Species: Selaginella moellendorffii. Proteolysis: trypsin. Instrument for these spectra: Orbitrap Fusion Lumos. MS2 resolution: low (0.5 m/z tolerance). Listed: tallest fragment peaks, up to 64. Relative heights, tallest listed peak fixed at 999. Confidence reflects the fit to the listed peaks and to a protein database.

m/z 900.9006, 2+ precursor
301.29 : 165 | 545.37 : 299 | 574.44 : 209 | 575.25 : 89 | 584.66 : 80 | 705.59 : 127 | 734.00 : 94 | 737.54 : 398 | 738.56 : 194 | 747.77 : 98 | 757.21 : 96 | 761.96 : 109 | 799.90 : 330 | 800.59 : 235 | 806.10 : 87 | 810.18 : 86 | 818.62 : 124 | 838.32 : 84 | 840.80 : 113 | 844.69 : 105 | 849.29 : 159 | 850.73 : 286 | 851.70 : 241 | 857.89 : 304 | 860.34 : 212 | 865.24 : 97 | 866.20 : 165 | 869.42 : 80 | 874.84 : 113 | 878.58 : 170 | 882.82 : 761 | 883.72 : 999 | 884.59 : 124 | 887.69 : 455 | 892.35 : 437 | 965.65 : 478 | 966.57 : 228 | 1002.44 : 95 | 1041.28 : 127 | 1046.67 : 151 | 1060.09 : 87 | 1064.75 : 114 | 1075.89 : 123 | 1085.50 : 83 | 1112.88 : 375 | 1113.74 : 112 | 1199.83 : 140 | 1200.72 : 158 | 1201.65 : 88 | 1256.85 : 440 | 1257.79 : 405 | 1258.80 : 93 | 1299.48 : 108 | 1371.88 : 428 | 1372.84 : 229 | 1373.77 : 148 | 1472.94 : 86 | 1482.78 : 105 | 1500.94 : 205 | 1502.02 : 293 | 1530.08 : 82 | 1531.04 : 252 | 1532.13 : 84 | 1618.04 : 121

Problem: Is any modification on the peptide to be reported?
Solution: No reportable modification.

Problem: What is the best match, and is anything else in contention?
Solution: {"SPSGTDGSFDIYASDGPK": "99%"}

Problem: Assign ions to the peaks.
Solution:
y3 301.29
y6 574.44
y7 737.54
y8 850.73
y9 965.65
y10 1112.88
y11 1199.83
y12 1256.85
y13 1371.88
y14 1472.94
y15 1530.08
b6 545.37
b11 1064.75
b15 1500.94
b7-H2O 584.66
b9-H2O 818.62
b11-H2O 1046.67
b15-H2O 1482.78
parent-H2O²⁺ 892.35
y6 isotope 575.25
y7 isotope 738.56
y9 isotope 966.57
y10 isotope 1113.74
y12 isotope 1257.79
y13 isotope 1372.84

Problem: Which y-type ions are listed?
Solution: y3, y6, y7, y8, y9, y10, y11, y12, y13, y14 and y15.

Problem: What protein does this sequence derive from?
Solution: Uncharacterized protein (SELMODRAFT_448733, D8T9T4), residues 115 to 132; the same sequence is also encoded elsewhere (other genes: 1).

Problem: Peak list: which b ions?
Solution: b6, b11 and b15.

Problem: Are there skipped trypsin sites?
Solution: None.